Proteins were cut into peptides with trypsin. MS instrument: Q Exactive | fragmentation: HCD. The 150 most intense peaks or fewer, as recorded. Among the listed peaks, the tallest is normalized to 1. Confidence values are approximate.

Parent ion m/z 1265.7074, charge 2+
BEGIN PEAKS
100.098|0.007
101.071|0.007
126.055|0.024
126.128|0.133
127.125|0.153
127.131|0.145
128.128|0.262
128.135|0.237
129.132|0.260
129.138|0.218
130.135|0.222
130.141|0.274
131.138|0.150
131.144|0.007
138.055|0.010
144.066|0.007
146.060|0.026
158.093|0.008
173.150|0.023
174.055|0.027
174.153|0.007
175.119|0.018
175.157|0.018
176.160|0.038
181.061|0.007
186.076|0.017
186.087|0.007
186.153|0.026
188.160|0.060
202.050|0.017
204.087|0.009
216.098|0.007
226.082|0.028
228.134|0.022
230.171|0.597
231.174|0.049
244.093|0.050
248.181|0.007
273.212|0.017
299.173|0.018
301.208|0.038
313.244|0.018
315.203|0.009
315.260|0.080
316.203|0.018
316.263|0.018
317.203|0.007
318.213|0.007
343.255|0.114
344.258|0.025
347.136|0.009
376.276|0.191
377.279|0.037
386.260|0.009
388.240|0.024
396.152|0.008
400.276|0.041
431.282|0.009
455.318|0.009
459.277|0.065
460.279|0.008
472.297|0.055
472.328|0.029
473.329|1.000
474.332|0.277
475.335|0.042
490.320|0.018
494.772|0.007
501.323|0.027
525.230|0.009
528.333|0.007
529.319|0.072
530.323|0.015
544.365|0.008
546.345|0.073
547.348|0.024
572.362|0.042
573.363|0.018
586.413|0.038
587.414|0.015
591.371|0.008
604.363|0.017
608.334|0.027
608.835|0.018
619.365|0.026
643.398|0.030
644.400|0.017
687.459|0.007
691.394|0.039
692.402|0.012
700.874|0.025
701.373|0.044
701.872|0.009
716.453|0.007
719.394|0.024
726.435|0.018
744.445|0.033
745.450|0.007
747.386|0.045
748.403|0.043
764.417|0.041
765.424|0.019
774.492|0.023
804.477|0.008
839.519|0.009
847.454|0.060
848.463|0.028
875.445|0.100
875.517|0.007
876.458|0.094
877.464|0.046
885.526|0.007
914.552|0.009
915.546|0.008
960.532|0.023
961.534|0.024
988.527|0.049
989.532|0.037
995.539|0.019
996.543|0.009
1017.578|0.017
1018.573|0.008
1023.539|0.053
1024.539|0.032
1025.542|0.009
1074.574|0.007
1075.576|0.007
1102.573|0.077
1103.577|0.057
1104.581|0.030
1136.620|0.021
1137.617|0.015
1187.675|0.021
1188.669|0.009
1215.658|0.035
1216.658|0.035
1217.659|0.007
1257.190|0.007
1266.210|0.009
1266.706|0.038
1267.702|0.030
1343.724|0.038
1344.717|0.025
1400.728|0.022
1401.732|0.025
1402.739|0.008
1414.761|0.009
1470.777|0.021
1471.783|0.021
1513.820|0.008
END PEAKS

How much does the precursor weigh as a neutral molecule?
The calculation (m/z − 1.00728) × 2 returns 2529.400 Da.

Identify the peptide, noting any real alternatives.
* [TMT6plex]-LGEW[Dioxidation]QLNLQGINESTIPK[TMT6plex] [good, 90%]

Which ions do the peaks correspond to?
101.07 Q immonium, 126.13 reporter ion, 127.13 reporter ion, 127.13 reporter ion, 128.13 reporter ion, 128.14 reporter ion, 129.13 reporter ion, 129.14 reporter ion, 130.14 reporter ion, 130.14 reporter ion, 131.14 reporter ion, 131.14 reporter ion, 158.09 QG-CO internal, 186.09 QG internal, 216.10 NE-CO internal, 226.08 NE-H2O internal, 228.13 LN internal, 230.17 whole tag, 231.17 whole tag 13C, 244.09 NE internal, 299.17 LQG internal, 315.26 a1, 316.26 a1 13C, 343.26 b1, 344.26 b1 13C, 347.14 W[Dioxidation]Q internal, 376.28 y1, 377.28 y1 13C, 400.28 b2, 455.32 y2-H2O, 473.33 y2, 474.33 y2 13C, 475.34 y2 13C2, 501.32 a3, 529.32 b3, 530.32 b3 13C, 586.41 y3, 587.41 y3 13C, 687.46 y4, 719.39 a4, 747.39 b4, 774.49 y5, 847.45 a5, 848.46 a5 13C, 875.45 b5, 885.53 y6-H2O, 960.53 a6, 961.53 a6 13C, 988.53 b6, 989.53 b6 13C, 1017.58 y7, 1018.57 y7 13C, 1074.57 a7, 1075.58 a7 13C, 1102.57 b7, 1103.58 b7 13C, 1104.58 b7 13C2, 1187.68 y9, 1188.67 y9 13C, 1215.66 b8, 1216.66 b8 13C, 1217.66 b8 13C2, 1257.19 precursor-NH3 2+, 1343.72 b9, 1344.72 b9 13C, 1400.73 b10, 1401.73 b10 13C, 1402.74 b10 13C2, 1513.82 b11

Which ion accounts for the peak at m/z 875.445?
The identity of the m/z 875.445 peak is b5: the first 5 residues (LGEWQ), charge 1+.